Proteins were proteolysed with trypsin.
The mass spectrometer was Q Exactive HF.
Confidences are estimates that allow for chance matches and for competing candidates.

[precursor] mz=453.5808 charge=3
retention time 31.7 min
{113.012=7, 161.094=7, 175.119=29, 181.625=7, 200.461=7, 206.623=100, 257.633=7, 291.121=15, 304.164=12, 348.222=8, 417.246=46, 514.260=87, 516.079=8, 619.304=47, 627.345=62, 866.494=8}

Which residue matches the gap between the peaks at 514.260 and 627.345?
A residue mass of 113.084, that of leucine or isoleucine (L/I), matches the observed gap of 113.085.

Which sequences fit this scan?
IREDLISDIER (prob. 99%)

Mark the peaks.
- y1 +R, 175.119
- y2 +E, 304.164
- y3 +I, 417.246
- y5 +SD, 619.304
- b4, 514.260
- b4^2+, 257.633
- b5 +L, 627.345